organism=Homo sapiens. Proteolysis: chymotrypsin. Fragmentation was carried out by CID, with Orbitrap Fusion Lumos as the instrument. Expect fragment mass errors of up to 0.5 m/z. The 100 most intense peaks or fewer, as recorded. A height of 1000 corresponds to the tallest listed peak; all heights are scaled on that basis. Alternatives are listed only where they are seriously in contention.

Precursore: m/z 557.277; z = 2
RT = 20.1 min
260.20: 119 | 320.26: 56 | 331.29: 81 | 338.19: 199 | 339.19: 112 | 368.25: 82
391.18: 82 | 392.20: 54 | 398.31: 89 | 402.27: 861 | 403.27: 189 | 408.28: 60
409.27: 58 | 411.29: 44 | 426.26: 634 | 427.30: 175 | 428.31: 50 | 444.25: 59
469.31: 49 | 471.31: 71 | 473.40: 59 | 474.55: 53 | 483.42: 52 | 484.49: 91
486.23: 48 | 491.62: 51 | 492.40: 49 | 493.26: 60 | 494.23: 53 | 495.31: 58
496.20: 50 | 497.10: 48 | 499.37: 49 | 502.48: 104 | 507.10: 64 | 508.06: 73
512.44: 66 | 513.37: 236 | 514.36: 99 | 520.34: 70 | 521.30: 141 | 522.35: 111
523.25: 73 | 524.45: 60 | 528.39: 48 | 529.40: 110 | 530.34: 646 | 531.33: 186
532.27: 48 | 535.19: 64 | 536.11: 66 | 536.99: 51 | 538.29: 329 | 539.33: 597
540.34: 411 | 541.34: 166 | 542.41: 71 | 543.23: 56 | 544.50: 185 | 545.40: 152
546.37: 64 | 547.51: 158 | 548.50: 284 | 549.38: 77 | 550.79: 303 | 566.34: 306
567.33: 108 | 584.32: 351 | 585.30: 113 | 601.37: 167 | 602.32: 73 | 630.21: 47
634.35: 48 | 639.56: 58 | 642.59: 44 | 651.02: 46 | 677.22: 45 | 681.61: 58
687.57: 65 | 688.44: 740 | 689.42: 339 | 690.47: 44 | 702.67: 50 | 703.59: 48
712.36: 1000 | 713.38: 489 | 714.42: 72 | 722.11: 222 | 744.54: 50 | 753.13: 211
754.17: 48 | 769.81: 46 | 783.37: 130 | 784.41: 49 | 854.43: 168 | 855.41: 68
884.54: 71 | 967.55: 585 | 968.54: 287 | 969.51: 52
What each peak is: y2 (260.20), y3 (331.29), a4 (398.31), y4 (402.27), y4 isotope (403.27), b4-H2O (408.28), b4 (426.26), b4 isotope (427.30), b5-H2O (495.31), b5 (513.37), b5 isotope (514.36), y5 (530.34), y5 isotope (531.33), precursor-H2O^2 (548.50), b6-H2O (566.34), b6 (584.32), b6 isotope (585.30), y6 (601.37), y6 isotope (602.32), y7 (688.44), y7 isotope (689.42), b7 (712.36), b7 isotope (713.38), b8 (783.37), b8 isotope (784.41), b9 (854.43), b9 isotope (855.41), y9 (884.54), b10 (967.55), b10 isotope (968.54)
Best hit: DNPVSAQAAIQ
Posterior probability: 99%
Mods: none | Elemental formula: C46H76N14O18 | Monoisotopic mass: 1112.5462 Da | Matched intensity: 56% | Cleavages seen: 8 of 10 | Observed mass: 1112.539 Da | Specificity: one end was not made by the enzyme | Residues whose order the peaks leave open: D1-N2, P3-V4